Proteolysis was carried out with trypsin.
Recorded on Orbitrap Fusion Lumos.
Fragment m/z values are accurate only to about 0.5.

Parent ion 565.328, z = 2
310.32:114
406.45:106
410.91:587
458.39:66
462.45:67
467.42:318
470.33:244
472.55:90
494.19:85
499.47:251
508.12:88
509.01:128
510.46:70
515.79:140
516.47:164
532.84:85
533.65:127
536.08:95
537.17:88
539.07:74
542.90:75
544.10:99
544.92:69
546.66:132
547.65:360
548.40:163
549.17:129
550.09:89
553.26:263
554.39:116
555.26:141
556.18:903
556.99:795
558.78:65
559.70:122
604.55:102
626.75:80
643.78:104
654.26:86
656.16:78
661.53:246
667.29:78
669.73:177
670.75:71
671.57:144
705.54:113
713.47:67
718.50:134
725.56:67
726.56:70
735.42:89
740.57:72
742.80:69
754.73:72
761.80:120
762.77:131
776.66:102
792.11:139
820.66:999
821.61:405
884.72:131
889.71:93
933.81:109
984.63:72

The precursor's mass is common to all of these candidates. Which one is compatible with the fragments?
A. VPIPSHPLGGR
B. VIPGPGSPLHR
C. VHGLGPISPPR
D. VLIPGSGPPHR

It is A, VPIPSHPLGGR. Series b and y, matched ions: 8 for A, 5 for B, 2 for C and 1 for D.

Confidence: 0.90
Fragment annotation:
m/z 310.32: b3
m/z 410.91: y8^2+
m/z 467.42: y9^2+
m/z 494.19: b5
m/z 499.47: y5
m/z 515.79: y10^2+
m/z 556.18: precursor-H2O^2+
m/z 820.66: y8
m/z 821.61: y8 isotope